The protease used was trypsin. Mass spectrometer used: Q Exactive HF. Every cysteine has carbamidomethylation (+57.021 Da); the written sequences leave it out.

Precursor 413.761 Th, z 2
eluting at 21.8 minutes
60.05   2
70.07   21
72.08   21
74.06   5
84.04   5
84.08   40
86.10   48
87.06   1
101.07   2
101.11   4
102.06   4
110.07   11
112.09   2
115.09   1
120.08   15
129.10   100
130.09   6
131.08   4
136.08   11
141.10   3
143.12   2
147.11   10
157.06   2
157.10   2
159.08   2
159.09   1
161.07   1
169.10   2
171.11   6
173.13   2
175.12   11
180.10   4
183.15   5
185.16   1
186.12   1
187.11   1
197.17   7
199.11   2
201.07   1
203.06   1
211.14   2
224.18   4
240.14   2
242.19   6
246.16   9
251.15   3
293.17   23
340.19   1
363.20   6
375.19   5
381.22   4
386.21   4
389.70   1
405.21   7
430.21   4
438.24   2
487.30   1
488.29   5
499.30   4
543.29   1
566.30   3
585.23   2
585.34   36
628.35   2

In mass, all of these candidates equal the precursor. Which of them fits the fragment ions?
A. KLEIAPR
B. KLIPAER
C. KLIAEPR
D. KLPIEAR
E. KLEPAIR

The answer is D, KLPIEAR. Matched b and y ions by option: 4 for A, 5 for B, 4 for C, 7 for D and 4 for E.

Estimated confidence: 99%
Fragment ions:
imm P 70.07
imm E-18 84.04
imm K-17 84.08
imm L/I 86.10
a1 101.11
imm E 102.06
imm R-17 112.09
y1 175.12
b2-18 224.18
b2 242.19
y2 246.16
y5(2+) 293.17
int PIE 340.19
y3 375.19
y4 488.29
y5 585.34